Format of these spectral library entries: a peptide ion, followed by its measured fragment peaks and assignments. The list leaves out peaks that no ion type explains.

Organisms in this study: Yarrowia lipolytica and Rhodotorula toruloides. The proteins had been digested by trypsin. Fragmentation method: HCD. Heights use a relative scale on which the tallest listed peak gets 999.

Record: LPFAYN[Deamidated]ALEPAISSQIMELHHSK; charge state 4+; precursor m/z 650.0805
1) '120.080','43' "immonium F"
2) '129.102','41' "y1-H2O"
3) '136.075','52' "immonium Y"
4) '141.102','45' "internal PA-CO"
5) '147.112','29' "y1"
6) '169.097','101' "internal PA"
7) '234.145','34' "y2"
8) '243.133','60' "internal LE"
9) '282.181','32' "internal PAI"
10) '316.166','27' "internal PFA"
11) '371.203','47' "y3"
12) '479.226','33' "internal PFAY"
13) '508.263','39' "y4"
14) '526.608','683' "y14^3+"
15) '584.301','46' "internal PAISSQ"
16) '592.315','27' "b5"
17) '605.308','31' "y10^2+"
18) '665.292','30' "internal PFAYN[Deamidated]A"
19) '696.363','28' "y12-H2O^2+"
20) '705.363','236' "y12^2+"
21) '707.336','66' "b6"
22) '731.874','35' "y13-H2O^2+"
23) '740.881','181' "y13^2+"
24) '750.383','99' "y6"
25) '778.375','315' "b7"
26) '780.398','63' "y14-H2O^2+"
27) '789.407','999' "y14^2+"
28) '844.924','58' "y15-H2O^2+"
29) '845.409','29' "y15-NH3^2+"
30) '853.923','62' "y15^2+"
31) '881.428','102' "y7"
32) '891.457','283' "b8"
33) '994.510','49' "y8"
34) '1020.500','191' "b9"
35) '1188.596','31' "b11"
36) '1209.598','32' "y10"
37) '1296.624','59' "y11"
ID confidence: 95%

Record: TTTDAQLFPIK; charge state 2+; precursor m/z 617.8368
1) '120.080','27' "immonium F"
2) '129.102','25' "y1-H2O"
3) '130.086','71' "y1-NH3"
4) '147.112','106' "y1"
5) '175.107','74' "a2"
6) '183.149','95' "internal PI-CO"
7) '185.092','27' "b2-H2O"
8) '203.102','59' "b2"
9) '211.144','90' "internal PI"
10) '217.082','12' "internal TD"
11) '233.165','35' "internal LF-CO"
12) '260.197','35' "y2"
13) '261.160','56' "internal LF"
14) '286.140','20' "b3-H2O"
15) '339.240','43' "y3-H2O"
16) '357.250','999' "y3"
17) '358.212','70' "internal LFP"
18) '471.297','30' "internal LFPI"
19) '486.304','10' "y4-H2O"
20) '504.318','129' "y4"
21) '507.786','16' "y9-H2O^2+"
22) '728.434','11' "y6-NH3"
23) '745.460','33' "y6"
24) '816.498','57' "y7"
25) '931.524','75' "y8"
26) '1032.571','184' "y9"
ID confidence: 99%